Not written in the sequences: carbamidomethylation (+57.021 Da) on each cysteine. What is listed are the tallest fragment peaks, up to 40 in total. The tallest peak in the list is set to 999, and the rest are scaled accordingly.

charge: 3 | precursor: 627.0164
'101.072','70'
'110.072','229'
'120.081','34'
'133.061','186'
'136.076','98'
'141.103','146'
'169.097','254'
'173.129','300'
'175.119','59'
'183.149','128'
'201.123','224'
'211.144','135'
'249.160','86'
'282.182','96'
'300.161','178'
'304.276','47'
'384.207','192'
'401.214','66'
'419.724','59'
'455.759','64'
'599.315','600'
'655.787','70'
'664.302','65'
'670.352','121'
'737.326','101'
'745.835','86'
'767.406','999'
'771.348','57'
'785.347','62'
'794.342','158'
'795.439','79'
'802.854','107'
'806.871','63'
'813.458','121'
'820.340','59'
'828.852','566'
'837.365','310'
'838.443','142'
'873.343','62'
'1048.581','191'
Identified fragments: 175.119 [y1 +R] | 401.214 [y3 +PE] | 599.315 [y5 +PT] | 300.161 [y5++] | 670.352 [y6 +A] | 767.406 [y7 +P] | 384.207 [y7++] | 838.443 [y8 +A] | 419.724 [y8++] | 1048.581 [y10 +PL] | 201.123 [b2 +TV] | 795.439 [y15-H2O++] | 813.458 [b8-H2O] | 173.129 [a2] | 141.103 [internal AP-CO] | 169.097 [internal AP] | 183.149 [internal PL-CO] | 211.144 [internal PL] | 282.182 [internal PLA]
Leading candidate: TVATMLLTPLAPAPTPER, 90%
Calculated mass: 1878.0285 Da
Error: -0.6 ppm
Intensity explained: 61%
Protein match: THAP domain-containing protein 8 (THAP8, Q8NA92)
Position in protein: 142-159
Protein's organism: Homo sapiens
Stretches of unproven order: T1-V2, A3-T8, P9-L10, P14-T15, P16-E17

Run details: The sample was obtained from Homo sapiens. Recorded for this sample: strain: U2OS; material: cells; method: Q Exactive HF; fraction: F6. Digestion enzyme: trypsin. Fragment ions were generated by HCD.